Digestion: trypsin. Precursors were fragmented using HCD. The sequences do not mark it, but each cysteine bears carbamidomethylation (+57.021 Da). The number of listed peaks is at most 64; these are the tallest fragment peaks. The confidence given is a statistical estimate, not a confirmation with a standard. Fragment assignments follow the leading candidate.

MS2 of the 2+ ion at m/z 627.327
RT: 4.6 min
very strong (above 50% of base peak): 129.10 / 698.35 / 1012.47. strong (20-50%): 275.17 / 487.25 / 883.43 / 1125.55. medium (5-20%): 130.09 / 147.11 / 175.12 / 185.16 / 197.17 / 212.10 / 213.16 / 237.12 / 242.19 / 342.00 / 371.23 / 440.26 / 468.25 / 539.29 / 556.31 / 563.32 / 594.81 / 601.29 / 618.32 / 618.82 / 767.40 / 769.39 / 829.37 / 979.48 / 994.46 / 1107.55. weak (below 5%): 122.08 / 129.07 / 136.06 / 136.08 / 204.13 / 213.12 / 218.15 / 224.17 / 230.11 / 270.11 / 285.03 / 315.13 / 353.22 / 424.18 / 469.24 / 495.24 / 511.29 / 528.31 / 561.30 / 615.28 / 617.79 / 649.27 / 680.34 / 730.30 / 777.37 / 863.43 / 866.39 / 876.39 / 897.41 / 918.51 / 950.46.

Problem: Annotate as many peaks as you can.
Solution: {"129.07": "int. GA", "129.10": "y1-H2O", "130.09": "y1-NH3", "147.11": "y1", "212.10": "int. PN", "218.15": "y2", "224.17": "b2-H2O", "242.19": "b2", "270.11": "int. PDG", "275.17": "y3", "315.13": "int. ENA", "353.22": "b3-H2O", "371.23": "b3", "424.18": "int. PNPD", "468.25": "b4-NH3", "469.24": "y5-H2O", "487.25": "y5", "528.31": "a5", "539.29": "b5-NH3", "556.31": "b5", "601.29": "y6", "618.32": "p-H2O 2+", "618.82": "p-NH3 2+", "680.34": "y7-H2O", "698.35": "y7", "767.40": "b7", "769.39": "y8", "866.39": "y9-NH3", "883.43": "y9", "979.48": "b9", "994.46": "y10-H2O", "1012.47": "y10", "1107.55": "b11", "1125.55": "y11"}

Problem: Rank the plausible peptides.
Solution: KIENAPNPDGAK
P(correct): 99%
Alternative assignments: none found

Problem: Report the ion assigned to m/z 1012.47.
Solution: m/z 1012.47 is y10: the last 10 residues (ENAPNPDGAK), charge 1+.

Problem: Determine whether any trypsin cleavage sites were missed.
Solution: n = 1; after K1.

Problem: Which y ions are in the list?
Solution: y1, y2, y3, y5, y6, y7, y8, y9, y10 and y11.